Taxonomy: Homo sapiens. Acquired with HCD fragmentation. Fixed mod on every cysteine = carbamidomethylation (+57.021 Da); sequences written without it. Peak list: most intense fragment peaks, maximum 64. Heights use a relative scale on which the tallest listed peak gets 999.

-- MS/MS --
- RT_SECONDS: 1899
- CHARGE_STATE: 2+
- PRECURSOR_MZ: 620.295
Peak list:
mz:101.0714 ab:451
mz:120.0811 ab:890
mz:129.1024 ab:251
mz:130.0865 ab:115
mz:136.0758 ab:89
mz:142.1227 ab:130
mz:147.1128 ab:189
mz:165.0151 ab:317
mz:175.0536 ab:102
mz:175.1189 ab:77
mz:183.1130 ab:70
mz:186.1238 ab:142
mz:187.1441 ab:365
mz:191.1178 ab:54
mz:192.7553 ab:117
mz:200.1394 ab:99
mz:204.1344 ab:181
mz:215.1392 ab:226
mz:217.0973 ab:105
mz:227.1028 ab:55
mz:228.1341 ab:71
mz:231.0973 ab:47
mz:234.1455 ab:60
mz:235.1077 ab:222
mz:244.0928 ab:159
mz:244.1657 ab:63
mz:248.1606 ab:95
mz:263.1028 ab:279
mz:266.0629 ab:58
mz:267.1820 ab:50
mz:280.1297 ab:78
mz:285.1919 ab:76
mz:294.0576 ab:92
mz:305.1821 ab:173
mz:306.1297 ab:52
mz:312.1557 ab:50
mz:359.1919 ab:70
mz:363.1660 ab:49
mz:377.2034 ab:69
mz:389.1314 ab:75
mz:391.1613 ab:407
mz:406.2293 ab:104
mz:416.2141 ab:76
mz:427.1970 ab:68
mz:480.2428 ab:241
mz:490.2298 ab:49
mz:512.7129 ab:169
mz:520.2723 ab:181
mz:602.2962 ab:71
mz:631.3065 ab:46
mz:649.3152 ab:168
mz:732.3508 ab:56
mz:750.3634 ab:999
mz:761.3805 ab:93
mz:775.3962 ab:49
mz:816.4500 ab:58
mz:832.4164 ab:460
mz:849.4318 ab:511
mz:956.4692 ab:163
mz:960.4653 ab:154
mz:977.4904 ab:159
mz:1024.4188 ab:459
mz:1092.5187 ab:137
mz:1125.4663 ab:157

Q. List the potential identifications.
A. FDQVTENTTGK
Est. probability: 0.99
Other contenders: none

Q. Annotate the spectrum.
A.
* 750.3634 = y7
* 120.0811 = imm. F
* 849.4318 = y8
* 101.0714 = imm. Q
* 391.1613 = b3
* 263.1028 = b2
* 129.1024 = y1-18
* 480.2428 = y9-18^2
* 235.1077 = a2
* 147.1128 = y1
* 520.2723 = y5
* 204.1344 = y2
* 305.1821 = y3
* 649.3152 = y6
* 977.4904 = y9
* 244.0928 = int. DQ
* 960.4653 = y9-17
* 186.1238 = y2-18
* 1092.5187 = y10
* 130.0865 = y1-17
* 406.2293 = y4
* 200.1394 = int. QV-28
* 416.2141 = y8-18^2
* 228.1341 = int. QV
* 732.3508 = y7-18
* 363.1660 = a3
* 490.2298 = b4
* 231.0973 = int. TE
* 631.3065 = y6-18

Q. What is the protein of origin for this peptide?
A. Serpin B3 (SERPINB3, P29508), residues 59 to 69.